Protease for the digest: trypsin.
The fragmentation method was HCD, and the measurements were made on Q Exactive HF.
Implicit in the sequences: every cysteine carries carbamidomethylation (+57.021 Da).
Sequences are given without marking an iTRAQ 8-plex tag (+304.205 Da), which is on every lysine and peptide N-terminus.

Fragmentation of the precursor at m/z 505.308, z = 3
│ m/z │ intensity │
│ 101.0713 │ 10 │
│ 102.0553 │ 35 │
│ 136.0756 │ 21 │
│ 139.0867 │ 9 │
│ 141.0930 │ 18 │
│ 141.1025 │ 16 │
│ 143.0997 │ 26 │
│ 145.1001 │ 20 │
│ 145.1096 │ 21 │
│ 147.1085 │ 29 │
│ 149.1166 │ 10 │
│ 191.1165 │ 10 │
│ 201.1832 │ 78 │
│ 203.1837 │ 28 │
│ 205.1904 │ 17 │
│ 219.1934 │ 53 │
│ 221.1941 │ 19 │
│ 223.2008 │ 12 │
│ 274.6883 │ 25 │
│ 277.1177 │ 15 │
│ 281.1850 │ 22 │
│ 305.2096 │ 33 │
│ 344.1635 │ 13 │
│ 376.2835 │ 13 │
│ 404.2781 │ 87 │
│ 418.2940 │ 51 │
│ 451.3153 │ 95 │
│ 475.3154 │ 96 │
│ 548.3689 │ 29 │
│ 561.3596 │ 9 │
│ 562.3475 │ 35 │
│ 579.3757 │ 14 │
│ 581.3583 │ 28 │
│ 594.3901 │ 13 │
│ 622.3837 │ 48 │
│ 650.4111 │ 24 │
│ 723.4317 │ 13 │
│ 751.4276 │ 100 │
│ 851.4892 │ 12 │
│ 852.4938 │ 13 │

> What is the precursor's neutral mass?
Take the m/z, subtract 1.00728, multiply what remains by 3, and you get 1512.902 Da.

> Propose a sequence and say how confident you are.
VAFEIAQK - near certain, 99%

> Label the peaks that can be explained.
b4 at 751.4276, b2 at 475.3154, y1 at 451.3153, b1 at 404.2781, b3 at 622.3837, imm(E) at 102.0553, y2-17 at 562.3475, whole tag at 305.2096, y3 at 650.4111, internal FE at 277.1177, y2 at 579.3757, a4 at 723.4317, a3 at 594.3901, a1 at 376.2835, imm(Q) at 101.0713, y2-18 at 561.3596

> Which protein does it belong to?
3-isopropylmalate dehydrogenase (leuB, B0JFP8), residues 177 to 184.